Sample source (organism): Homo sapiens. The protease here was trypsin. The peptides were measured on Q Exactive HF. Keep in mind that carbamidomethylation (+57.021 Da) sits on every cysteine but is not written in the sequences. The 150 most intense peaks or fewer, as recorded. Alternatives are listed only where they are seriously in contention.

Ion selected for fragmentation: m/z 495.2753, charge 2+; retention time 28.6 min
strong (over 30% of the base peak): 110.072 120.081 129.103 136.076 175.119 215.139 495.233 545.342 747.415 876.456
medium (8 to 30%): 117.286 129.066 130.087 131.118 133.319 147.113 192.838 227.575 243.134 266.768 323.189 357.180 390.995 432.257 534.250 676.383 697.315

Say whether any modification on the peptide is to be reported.
No reportable modification.

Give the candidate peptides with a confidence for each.
#1 LEAMLKER	very strong, 99%

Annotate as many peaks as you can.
{"175.119": "y1", "215.139": "a2", "243.134": "b2", "432.257": "y3", "545.342": "y4", "676.383": "y5", "747.415": "y6", "876.456": "y7"}

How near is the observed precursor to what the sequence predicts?
Theoretical m/z 495.2761; mass error -1.5 ppm.

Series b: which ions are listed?
b2.

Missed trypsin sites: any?
1 left uncut: after K6.

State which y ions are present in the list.
y1, y3, y4, y5, y6 and y7.